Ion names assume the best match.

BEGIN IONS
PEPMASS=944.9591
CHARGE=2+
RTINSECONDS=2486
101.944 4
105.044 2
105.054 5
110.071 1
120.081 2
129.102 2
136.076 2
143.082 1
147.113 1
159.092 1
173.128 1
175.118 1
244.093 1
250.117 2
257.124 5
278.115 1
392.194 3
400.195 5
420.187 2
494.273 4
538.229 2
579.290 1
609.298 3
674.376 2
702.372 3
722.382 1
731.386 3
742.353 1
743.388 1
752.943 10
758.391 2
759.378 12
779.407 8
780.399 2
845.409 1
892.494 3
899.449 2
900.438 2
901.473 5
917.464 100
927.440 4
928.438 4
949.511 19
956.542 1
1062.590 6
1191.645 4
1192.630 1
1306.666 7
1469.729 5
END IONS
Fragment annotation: immonium F = 120.081, immonium Y = 136.076, b_2 = 143.082, y_1 = 175.118, b_3 = 257.124, a_4 = 392.194, b_4 = 420.187, y_4 = 494.273, y_5 = 609.298, y_6 = 722.382, y_7 = 779.407, y_8 = 892.494, y_16-18^2 = 900.438, y_9 = 949.511, y_10 = 1062.590, y_11 = 1191.645, y_12 = 1306.666, y_13 = 1469.729
Match: AANYYDEIGLGIDFTAR
Reliability: 99%
Runners-up: -
Formula: C85H125N21O28
Error: +1.8 ppm
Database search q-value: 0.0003
Protein match: Fumarylacetoacetate (FAA) hydrolase (Celly_0484, F0R9J7)
Position in protein: 73-89
Neutral mass: 1887.904 Da
Order not fixed by the main ion series: F14-A16

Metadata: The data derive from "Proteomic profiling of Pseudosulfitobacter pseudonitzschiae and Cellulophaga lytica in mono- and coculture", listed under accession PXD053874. Species listed for the study: Cellulophaga lytica and Pseudosulfitobacter pseudonitzschiae. Recorded for this sample: material: cells from agar colonies; medium: RMAR agar (1.2% agar). Enzyme: trypsin. These are HCD spectra acquired on Orbitrap Exploris 480.